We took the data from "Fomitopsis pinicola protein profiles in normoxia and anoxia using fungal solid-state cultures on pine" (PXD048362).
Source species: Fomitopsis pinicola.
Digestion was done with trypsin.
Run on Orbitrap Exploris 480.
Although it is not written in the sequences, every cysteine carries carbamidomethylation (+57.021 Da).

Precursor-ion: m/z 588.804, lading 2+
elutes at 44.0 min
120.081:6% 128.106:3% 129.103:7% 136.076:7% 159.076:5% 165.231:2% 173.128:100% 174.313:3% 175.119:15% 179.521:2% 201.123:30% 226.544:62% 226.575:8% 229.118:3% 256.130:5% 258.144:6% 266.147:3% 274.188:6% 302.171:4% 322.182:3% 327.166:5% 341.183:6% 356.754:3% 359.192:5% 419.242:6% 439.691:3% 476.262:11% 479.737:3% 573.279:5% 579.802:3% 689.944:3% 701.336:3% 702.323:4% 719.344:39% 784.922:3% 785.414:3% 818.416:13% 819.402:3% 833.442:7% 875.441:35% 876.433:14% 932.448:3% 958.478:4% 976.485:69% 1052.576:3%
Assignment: SITGVENGPFR, 99%
Mods: none
Molecular formula: C51H81N15O17
Calculated monoisotopic mass: 1175.5935 Da
Intensity explained: 69%
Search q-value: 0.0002
Neutral mass: 1175.593 Da
What each peak is:
y1: 175.119
y3: 419.242
y4: 476.262
y6: 719.344
y7: 818.416
y8: 875.441
y9: 976.485
b2: 201.123
b3: 302.171
b4: 359.192
y5-NH3: 573.279
y6-NH3: 702.323
y9-H2O: 958.478
y9-H2O^2: 479.737
b4-H2O: 341.183
a2: 173.128
parent-H2O^2: 579.802
int. TG: 159.076
int. VE: 229.118
int. TGV: 258.144
immonium F: 120.081